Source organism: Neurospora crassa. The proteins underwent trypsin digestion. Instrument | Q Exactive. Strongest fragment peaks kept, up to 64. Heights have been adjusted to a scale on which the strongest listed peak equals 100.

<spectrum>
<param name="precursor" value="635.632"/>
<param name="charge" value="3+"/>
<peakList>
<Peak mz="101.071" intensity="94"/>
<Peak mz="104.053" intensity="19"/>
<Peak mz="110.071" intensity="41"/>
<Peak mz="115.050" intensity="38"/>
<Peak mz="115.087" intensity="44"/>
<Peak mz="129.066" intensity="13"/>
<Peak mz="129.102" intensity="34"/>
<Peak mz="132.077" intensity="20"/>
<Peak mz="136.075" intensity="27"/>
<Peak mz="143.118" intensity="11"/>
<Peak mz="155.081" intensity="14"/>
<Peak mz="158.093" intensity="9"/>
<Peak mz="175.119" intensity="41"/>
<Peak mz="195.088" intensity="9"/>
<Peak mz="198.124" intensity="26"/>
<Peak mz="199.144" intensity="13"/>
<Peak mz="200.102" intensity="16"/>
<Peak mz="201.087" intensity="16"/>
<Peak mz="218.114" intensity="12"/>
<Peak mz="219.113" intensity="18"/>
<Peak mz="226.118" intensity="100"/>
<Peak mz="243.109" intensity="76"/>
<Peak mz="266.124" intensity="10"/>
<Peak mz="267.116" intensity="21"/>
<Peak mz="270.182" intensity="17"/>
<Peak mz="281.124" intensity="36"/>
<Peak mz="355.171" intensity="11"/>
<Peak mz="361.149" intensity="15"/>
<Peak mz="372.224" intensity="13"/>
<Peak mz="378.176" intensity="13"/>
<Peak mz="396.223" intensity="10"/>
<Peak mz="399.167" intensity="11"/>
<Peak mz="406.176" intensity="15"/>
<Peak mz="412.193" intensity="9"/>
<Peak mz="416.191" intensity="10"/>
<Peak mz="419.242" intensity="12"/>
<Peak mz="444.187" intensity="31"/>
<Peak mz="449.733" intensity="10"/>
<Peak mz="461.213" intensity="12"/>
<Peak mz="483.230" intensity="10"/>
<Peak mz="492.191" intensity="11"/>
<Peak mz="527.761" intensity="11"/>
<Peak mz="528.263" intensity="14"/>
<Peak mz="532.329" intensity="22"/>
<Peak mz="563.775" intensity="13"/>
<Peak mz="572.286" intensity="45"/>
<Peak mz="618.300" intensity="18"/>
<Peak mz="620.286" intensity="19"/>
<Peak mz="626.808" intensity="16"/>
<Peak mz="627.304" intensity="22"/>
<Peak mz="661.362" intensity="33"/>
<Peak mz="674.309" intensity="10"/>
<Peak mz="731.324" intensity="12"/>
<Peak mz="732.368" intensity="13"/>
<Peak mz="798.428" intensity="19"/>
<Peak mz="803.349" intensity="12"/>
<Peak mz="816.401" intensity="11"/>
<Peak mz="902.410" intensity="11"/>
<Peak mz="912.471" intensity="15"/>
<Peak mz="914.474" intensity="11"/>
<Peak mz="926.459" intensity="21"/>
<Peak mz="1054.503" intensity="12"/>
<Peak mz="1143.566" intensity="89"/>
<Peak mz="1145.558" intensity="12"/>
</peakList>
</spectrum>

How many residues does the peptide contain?
18 amino acid residues.

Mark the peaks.
- 218.11: y2
- 355.17: y3
- 412.19: y4
- 483.23: y5
- 620.29: y6
- 1143.57: y11
- 572.29: y11(2+)
- 115.05: b2
- 243.11: b3
- 406.18: b4
- 200.10: y2-18
- 201.09: y2-17
- 731.32: y7-17
- 563.78: y11-17(2+)
- 378.18: a4
- 266.12: int. HAG
- 396.22: int. QPGL
- 101.07: imm Q
- 104.05: imm M
- 110.07: imm H
- 136.08: imm Y

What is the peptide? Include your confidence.
GGQYMPQPGLQQHAGHQA (prob. 99%)

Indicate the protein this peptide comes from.
MADS box protein (NCU07430, Q7SF22), residues 207 to 224.